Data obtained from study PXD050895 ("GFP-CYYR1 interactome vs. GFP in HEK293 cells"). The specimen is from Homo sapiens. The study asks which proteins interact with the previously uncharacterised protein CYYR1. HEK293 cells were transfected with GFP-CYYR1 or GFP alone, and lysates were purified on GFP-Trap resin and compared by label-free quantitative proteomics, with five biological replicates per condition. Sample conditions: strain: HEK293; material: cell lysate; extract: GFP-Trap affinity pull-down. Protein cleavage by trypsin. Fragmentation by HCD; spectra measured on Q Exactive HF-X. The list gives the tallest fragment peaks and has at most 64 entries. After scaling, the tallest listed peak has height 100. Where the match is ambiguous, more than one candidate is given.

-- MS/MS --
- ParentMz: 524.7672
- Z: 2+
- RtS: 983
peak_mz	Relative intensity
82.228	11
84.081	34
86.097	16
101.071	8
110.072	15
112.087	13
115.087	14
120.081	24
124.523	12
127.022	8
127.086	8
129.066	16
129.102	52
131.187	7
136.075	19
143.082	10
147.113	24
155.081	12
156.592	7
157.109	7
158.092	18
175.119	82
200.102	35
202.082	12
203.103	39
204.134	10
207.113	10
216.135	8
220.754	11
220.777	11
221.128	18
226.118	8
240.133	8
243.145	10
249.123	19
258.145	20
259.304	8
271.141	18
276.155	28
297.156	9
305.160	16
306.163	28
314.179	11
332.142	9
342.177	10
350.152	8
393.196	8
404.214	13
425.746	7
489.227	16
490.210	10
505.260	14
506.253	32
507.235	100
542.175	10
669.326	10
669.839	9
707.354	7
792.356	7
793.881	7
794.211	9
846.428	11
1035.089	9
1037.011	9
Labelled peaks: {"immonium K-NH3": 84.081, "a2+": 101.071, "b2+": 129.066, "b3+": 200.102, "y2+": 203.103, "a4+": 243.145, "b4+": 271.141, "b5+": 342.177, "y7+": 707.354, "b10+": 846.428}
Putative peptide: GAAAATSSKTPS
Assignment confidence: high, 90%
Alternatives: none in contention
Formula: C42H73N13O18
Monoisotopic mass: 1047.5197 Da
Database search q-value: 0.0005
Protein match: Leydig cell tumor 10 kDa protein homolog (C19orf53, Q9UNZ5)
Position in protein: 88-99
Observed mass: 1047.520 Da